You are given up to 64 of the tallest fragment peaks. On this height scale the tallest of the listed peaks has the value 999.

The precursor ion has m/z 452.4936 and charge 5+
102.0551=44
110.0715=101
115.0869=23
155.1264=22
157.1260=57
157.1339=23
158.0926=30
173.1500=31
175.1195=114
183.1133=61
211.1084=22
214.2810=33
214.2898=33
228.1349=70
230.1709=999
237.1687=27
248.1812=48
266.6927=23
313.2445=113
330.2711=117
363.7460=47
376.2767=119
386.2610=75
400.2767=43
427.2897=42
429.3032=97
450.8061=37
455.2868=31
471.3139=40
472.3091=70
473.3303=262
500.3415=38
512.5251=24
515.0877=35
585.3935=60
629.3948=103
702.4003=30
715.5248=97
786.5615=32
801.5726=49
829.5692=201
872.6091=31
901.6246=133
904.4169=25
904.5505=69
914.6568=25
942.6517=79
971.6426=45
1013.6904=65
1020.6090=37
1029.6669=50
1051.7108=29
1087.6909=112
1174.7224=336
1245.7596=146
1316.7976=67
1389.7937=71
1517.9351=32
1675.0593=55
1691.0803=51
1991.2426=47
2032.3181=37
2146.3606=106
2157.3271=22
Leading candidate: LNK(tmt)K(tmt)AASGEAK(tmt)PK(tmt) (confidence 99%)
Modifications: a TMT 6/10/11-plex tag on K3, a TMT 6/10/11-plex tag on K4, a TMT 6/10/11-plex tag on K11 and a TMT 6/10/11-plex tag on K13
Theoretical neutral mass: 2257.4293 Da
Cleavages seen: 9 of 12
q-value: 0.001
Neutral mass: 2257.432 Da
Residues whose order the peaks leave open: L1-N2, G8-E9, A10-K11
Ions assigned:
102.06  imm E
211.11  b2-NH3+
228.13  b2+
230.17  whole tag
237.17  y2++
376.28  y1+
473.33  y2+
500.34  int. K(tmt)AA
585.39  b3+
786.56  int. K(tmt)K(tmt)A
829.57  int. NK(tmt)K(tmt)
901.62  y4+
914.66  a4+
942.65  b4+
1013.69  b5+
1087.69  y6+
1174.72  y7+
1245.76  y8+
1316.80  y9+

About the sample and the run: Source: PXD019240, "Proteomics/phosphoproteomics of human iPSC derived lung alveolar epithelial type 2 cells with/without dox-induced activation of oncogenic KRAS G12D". The sample was taken from Homo sapiens. Sample conditions: strain: iPSC line with NKX2-1 GFP and SFTPC tdTomato reporters; material: iPSC-derived alveolar epithelial type 2 cells; genotype: doxycycline-inducible KRAS G12D in AAVS1; extract: whole proteome; tmt mix: doxycycline vs vehicle. Proteolysis: trypsin. The experiment used Q Exactive HF-X as its mass spectrometer. Peaks come from MaxQuant's processed lists, in which most multiply charged fragments are given as 1+.